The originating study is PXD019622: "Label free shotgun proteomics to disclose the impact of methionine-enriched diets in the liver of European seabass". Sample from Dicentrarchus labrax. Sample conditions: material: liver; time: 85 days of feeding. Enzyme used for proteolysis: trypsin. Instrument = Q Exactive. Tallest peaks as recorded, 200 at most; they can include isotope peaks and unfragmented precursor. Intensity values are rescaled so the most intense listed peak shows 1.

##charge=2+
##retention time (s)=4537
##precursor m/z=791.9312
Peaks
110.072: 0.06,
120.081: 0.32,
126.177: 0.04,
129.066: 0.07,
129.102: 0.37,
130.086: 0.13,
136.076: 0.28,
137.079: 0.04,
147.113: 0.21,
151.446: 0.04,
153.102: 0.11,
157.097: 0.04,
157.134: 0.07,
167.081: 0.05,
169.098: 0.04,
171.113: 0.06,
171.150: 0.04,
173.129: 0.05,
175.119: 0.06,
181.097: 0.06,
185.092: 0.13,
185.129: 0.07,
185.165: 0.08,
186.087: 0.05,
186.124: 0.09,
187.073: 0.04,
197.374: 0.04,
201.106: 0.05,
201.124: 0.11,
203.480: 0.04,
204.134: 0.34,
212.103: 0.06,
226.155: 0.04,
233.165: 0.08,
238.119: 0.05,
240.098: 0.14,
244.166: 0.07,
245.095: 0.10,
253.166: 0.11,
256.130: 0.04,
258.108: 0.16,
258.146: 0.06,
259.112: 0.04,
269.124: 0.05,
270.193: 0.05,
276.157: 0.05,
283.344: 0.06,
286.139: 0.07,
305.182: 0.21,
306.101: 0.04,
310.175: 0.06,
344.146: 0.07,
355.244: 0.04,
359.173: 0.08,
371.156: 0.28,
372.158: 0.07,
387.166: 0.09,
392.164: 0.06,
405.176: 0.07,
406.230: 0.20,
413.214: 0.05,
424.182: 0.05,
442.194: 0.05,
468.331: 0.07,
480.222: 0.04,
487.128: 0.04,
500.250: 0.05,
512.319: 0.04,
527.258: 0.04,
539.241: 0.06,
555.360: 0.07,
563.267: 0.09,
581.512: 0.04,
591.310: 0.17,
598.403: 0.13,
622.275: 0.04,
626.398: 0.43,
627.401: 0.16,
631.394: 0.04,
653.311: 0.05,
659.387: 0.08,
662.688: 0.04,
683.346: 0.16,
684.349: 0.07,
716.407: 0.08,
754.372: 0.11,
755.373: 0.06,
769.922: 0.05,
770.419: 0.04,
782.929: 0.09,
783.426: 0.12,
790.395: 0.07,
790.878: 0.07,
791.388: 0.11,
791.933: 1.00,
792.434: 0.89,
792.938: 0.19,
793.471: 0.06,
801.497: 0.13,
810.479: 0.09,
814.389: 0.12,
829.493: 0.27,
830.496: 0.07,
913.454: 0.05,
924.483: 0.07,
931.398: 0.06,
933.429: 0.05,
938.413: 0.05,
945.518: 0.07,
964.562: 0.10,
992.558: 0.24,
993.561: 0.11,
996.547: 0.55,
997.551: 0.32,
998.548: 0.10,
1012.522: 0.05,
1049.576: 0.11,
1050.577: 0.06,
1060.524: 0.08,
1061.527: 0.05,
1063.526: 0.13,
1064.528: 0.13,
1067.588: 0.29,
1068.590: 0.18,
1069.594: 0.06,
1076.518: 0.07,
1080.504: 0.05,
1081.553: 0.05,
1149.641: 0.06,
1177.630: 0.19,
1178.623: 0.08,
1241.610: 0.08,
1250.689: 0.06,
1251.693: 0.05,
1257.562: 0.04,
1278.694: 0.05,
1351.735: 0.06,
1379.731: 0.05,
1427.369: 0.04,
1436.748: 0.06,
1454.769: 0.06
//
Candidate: LRELFGLYGQTTGK [0.99]
Molecular formula: C72H115N19O21 | Calculated monoisotopic mass: 1581.8515 Da | Precursor error: -2.3 ppm | Matched intensity: 46% | Backbone bonds with an ion: 11 of 13 | Protein match: small monomeric GTPase (sar1b, A0A8P4GLV9) | Position in protein: 147-160 | Taxon: Dicentrarchus labrax
Annotated peaks: 120.081 (immonium F); 129.102 (y1-H2O); 130.086 (y1-NH3); 136.076 (immonium Y); 137.079 (immonium Y M+1); 147.113 (y1); 186.124 (y2-H2O); 204.134 (y2); 253.166 (b2-NH3); 270.193 (b2); 305.182 (y3); 406.230 (y4); 512.319 (b4); 591.310 (y6); 631.394 (a5); 659.387 (b5); 716.407 (b6); 754.372 (y7); 755.373 (y7 M+1); 782.929 (parent-H2O++); 783.426 (parent-NH3++); 791.933 (parent++); 792.434 (parent++ M+1); 792.938 (parent++ M+2); 801.497 (a7); 829.493 (b7); 830.496 (b7 M+1); 924.483 (y9); 964.562 (a8); 992.558 (b8); 993.561 (b8 M+1); 1049.576 (b9); 1050.577 (b9 M+1); 1149.641 (a10); 1177.630 (b10); 1178.623 (b10 M+1); 1250.689 (a11); 1251.693 (a11 M+1); 1278.694 (b11); 1351.735 (a12); 1379.731 (b12); 1436.748 (b13)